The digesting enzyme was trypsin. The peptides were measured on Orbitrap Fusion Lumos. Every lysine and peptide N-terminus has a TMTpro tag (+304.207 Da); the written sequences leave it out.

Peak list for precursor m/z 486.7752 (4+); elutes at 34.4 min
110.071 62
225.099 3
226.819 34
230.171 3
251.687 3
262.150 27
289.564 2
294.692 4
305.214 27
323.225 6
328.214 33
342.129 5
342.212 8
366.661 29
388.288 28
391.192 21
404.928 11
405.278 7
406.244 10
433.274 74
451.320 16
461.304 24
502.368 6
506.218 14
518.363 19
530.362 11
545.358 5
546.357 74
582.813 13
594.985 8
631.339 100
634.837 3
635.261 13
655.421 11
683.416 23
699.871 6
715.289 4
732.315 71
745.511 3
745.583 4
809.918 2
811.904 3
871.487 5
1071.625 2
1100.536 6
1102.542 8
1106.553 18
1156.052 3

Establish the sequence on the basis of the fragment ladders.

Precursor record: m/z 486.7752 | charge 4+ | neutral mass 1943.072 Da.

y ions: C-terminus first, starting mass water plus a proton (19.018):
y2 262.150: +243.132 = a gap, perhaps R + S
y3 391.192: +129.042 = E
y4 506.218: +115.026 = D
y5 635.261: +129.043 = E
y6 732.315: +97.054 = P
Remainder from the last y ion to MH+: 1211.76 = an open gap

Start at 1.007 (a proton) and follow the b series from the N-terminus:
b1 433.274: +432.267 = Q with the terminal +304.21
b2 546.357: +113.083 = L/I
b3 683.416: +137.059 = H

Across the two ladders, b 683.416 to the complement of y 732.315: 529.36 = a gap, perhaps K(+304.21) + P

From these steps alone: QLH[529.36 Da]PEDE[243.132 Da]. I and L are not distinguished.

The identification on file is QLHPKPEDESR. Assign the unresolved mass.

Gap 529.36 -> PK(tmtpro) (529.355)
Gap 243.132 -> SR (243.133)
The peptide's calculated mass is 1943.072 Da.

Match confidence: 99%
Peaks accounted for:
ion	m/z
y8++	631.339
b2	546.357
b1	433.274
y6	732.315
imm(H)	110.071
y6++	366.661
y2	262.150
tag ion	305.214
b3	683.416
y3	391.192
a2	518.363
y4	506.218
y7++	582.813
y5	635.261
b5+++	404.928
int(PK)	530.362
b6++	655.421
b3++	342.212
a1	405.278
int(PK-CO)	502.368
y9++	699.871
int(PKPED)	871.487
int(PED)	342.129
y6-NH3	715.289